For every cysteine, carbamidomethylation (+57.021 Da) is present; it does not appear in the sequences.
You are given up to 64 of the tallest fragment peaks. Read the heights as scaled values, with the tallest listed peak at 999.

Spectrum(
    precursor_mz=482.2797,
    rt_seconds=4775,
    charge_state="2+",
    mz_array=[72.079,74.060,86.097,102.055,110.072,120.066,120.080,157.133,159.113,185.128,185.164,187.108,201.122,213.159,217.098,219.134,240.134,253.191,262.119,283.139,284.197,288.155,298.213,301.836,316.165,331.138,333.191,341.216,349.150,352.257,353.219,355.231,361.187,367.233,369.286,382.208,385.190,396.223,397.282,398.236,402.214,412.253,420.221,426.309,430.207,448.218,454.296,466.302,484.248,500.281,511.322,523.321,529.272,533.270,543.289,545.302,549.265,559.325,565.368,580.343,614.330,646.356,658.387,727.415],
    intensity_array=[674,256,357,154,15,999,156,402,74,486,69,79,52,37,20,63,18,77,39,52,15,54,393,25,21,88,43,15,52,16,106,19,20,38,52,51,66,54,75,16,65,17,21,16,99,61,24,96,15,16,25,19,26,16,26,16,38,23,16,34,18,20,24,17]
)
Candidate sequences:
1. ALLVGGFSVT (0.99)
Theoretical neutral mass: 962.5437 Da
Precursor mass error: +1.2 ppm
Matched intensity: 77%
Bond coverage: 8 of 9
Organism: Sordaria macrospora
Precursor neutral mass: 962.545 Da
Peptide ends: one end was not made by the enzyme
Stretches of unproven order: A1-L2
Fragment assignments: {"72.079": "V immonium", "74.060": "T immonium", "86.097": "L/I immonium", "102.055": "y1-H2O", "120.066": "y1", "120.080": "F immonium", "157.133": "a2", "159.113": "internal-SV-CO", "185.128": "b2", "185.164": "internal-LV-CO", "187.108": "internal-SV", "201.122": "y2-H2O", "213.159": "internal-LV", "219.134": "y2", "262.119": "internal-GGF", "288.155": "y3-H2O", "298.213": "b3", "349.150": "internal-GGFS", "361.187": "internal-VGGF", "369.286": "a4", "397.282": "b4", "426.309": "a5", "454.296": "b5", "511.322": "b6", "549.265": "y6-H2O", "658.387": "b7", "727.415": "b8-H2O"}

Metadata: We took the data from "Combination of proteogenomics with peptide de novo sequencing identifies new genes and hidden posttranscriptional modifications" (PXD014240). Biological source: Sordaria macrospora. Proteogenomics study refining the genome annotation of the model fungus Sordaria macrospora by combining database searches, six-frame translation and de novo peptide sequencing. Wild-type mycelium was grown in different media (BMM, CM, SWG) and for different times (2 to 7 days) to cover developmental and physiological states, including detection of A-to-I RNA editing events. The sample: strain: R19027 (wild type); genotype: wild type; genome: PRJNA391581; material: mycelium; time: 7 days; medium: BMM liquid medium; method: trypsin digestion, pH 8. Protease used: trypsin.